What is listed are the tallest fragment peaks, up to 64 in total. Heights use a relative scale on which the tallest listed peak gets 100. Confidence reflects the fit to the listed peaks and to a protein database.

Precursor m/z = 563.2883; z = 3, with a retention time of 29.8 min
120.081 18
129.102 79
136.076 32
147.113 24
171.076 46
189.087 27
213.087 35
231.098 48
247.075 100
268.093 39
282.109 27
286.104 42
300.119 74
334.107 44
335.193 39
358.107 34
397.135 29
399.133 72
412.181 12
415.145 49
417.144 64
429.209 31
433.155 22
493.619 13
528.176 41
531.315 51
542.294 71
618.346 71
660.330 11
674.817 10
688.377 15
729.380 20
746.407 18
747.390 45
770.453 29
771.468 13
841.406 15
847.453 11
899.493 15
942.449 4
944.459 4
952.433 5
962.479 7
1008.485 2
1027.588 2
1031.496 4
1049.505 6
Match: NAKDIPSDTQSPVSTK 99%
Elemental formula: C70H118N20O28
Calculated mass: 1686.8424 Da
Error: +0.4 ppm
Explained intensity: 38%
Bond coverage: 10 of 15
Source protein: Myb-binding protein 1A (Mybbp1a, Q7TPV4)
Protein positions: 1154-1169
Organism: Mus musculus
Measured neutral mass: 1686.843 Da
Matched peaks: 129.102 -> y1-H2O, 147.113 -> y1, 282.109 -> internal-PSD-H2O, 300.119 -> internal-PSD, 335.193 -> y3, 412.181 -> b4-NH3, 429.209 -> b4, 531.315 -> y5, 542.294 -> b5, 618.346 -> y6, 729.380 -> y7-NH3, 746.407 -> y7, 841.406 -> b8, 847.453 -> y8, 942.449 -> b9, 962.479 -> y9, 1031.496 -> y10-H2O, 1049.505 -> y10

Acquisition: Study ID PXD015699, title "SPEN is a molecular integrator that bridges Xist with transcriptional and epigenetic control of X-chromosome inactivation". The sample is from Mus musculus. Sample conditions: material: nuclear extract; extract: GFP-trap immunoprecipitate. Protein cleavage by trypsin. Mass spectrometer: Q Exactive HF-X. Fragmentation method: HCD.